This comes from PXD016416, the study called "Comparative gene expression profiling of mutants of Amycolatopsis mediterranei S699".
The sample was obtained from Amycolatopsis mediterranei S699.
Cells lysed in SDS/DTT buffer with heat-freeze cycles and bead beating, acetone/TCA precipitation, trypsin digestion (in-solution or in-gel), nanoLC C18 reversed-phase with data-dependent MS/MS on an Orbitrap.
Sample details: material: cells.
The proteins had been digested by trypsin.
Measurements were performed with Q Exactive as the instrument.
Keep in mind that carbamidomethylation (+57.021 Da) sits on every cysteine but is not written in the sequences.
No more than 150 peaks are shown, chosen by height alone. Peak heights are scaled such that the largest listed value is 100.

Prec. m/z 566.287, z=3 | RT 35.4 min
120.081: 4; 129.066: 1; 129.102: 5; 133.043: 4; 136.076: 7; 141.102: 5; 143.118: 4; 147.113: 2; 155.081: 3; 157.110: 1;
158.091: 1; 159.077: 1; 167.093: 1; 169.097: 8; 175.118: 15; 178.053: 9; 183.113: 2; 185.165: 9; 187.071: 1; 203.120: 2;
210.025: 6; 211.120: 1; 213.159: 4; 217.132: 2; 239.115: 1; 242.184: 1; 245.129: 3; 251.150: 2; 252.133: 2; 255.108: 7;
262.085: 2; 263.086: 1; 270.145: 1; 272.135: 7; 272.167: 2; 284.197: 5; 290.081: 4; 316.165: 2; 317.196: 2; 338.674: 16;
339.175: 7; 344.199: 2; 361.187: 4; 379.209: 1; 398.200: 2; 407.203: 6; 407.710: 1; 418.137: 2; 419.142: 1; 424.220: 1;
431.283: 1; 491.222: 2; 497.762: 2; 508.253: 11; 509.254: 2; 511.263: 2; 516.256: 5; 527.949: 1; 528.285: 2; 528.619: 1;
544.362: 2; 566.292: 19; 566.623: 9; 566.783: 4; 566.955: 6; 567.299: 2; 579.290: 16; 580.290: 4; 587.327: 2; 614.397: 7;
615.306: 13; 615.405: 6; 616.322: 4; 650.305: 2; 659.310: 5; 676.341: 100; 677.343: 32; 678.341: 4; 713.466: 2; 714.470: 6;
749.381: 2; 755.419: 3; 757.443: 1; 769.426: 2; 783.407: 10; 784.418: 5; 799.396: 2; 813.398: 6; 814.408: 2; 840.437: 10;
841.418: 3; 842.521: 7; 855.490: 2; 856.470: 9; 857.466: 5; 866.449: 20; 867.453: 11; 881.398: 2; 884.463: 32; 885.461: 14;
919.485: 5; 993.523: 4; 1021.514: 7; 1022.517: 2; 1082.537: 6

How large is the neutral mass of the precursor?
A neutral mass of 1695.839 Da follows from (m/z − 1.00728) × 3.

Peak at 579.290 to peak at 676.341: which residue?
The step is 97.051; proline (P) has residue mass 97.053 and matches it.

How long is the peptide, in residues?
15 residues.

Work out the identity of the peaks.
120.081 = imm. F, 141.102 = internal PA-CO, 157.110 = y1-H2O, 158.091 = y1-NH3, 159.077 = internal GE-CO, 169.097 = internal PA, 175.118 = y1, 187.071 = internal GE, 211.120 = internal TH-CO, 217.132 = internal PF-CO, 239.115 = internal TH, 245.129 = internal PF, 252.133 = internal PAT-H2O, 255.108 = b2-NH3, 270.145 = internal PAT, 272.135 = b2, 316.165 = internal PAF, 338.674 = y6++, 339.175 = y6++ isotope, 344.199 = internal PFV, 361.187 = y3, 398.200 = y7-H2O++, 407.203 = y7++, 491.222 = y4-NH3, 508.253 = y4, 509.254 = y4 isotope, 511.263 = b9++, 516.256 = b4, 527.949 = y14+++, 528.285 = y14+++ isotope, 528.619 = y14+++ 2nd isotope, 566.292 = prec+++, 566.623 = prec+++ isotope, 566.955 = prec+++ 2nd isotope, 579.290 = y5, 580.290 = y5 isotope, 659.310 = y6-NH3, 676.341 = y6, 677.343 = y6 isotope, 678.341 = y6 2nd isotope, 755.419 = a7, 783.407 = b7, 813.398 = y7, 814.408 = y7 isotope, 856.470 = a8, 857.466 = a8 isotope, 866.449 = b8-H2O, 867.453 = b8-H2O isotope, 884.463 = b8, 885.461 = b8 isotope, 993.523 = a9, 1021.514 = b9, 1022.517 = b9 isotope, 1082.537 = y10

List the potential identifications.
1. DRPFVPATHPAFGER	0.90